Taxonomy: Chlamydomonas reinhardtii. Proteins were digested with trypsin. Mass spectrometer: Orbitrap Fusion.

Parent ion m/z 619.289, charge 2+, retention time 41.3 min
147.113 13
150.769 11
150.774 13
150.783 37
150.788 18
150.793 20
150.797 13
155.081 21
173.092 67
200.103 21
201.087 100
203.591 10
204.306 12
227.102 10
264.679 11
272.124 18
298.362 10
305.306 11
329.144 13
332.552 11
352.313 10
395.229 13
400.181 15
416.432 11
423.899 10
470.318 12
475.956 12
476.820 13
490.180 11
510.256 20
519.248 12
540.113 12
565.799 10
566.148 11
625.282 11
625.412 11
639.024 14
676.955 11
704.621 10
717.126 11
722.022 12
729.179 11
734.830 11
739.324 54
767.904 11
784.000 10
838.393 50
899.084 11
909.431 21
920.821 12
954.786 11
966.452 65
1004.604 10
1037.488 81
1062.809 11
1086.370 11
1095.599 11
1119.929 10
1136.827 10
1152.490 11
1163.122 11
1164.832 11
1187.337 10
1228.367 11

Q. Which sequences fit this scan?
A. AEAGAVNDDTFK (99%)

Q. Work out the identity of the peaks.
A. 147.113 y1, 173.092 a2, 200.103 int. AGA, 201.087 b2, 272.124 b3, 329.144 b4, 395.229 y3, 400.181 b5, 510.256 y4, 519.248 y10 2+, 625.282 y5, 739.324 y6, 838.393 y7, 909.431 y8, 966.452 y9, 1037.488 y10